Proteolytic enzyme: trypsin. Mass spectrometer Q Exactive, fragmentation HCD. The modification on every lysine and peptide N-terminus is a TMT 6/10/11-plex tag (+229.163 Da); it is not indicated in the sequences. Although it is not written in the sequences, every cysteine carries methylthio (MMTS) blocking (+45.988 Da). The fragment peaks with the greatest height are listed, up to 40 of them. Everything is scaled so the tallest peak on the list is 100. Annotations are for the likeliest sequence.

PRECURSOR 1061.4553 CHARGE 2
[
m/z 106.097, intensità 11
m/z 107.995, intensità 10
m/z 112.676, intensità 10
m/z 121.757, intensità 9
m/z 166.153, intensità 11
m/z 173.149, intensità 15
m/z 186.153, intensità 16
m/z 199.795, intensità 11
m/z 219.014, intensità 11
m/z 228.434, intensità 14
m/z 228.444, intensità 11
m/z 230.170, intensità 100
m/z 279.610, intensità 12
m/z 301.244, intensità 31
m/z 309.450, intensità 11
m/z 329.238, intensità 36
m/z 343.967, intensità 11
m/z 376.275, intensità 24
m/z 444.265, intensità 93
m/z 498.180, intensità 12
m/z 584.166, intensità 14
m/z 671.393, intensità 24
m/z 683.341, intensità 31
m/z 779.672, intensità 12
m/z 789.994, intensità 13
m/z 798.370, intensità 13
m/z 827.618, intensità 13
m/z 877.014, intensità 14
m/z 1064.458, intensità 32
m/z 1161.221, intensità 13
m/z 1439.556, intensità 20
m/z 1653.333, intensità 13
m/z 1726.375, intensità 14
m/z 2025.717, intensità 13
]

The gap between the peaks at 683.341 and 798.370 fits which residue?
It works out to 115.029, which fits aspartate (D) (residue mass 115.027).

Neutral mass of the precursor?
2120.896 Da. Working: subtract the proton mass 1.00728 from the m/z, then multiply by 2.

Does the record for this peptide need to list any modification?
No.

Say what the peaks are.
y1 at 376.275 | y4 at 683.341 | y5 at 798.370 | b1 at 329.238 | b2 at 444.265 | b4 at 671.393 | b7 at 1064.458 | b10 at 1439.556 | a1 at 301.244 | cleaved tag at 230.170

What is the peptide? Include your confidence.
- VDINCEDMEDGTCK [99%]

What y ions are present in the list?
y1, y4 and y5.

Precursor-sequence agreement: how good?
From the calculated m/z, 1061.4554, an error of -0.1 ppm follows.

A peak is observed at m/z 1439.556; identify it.
Peak m/z 1439.556 -> b10: the first 10 residues (VDINCEDMED), charge 1+.

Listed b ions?
b1, b2, b4, b7 and b10.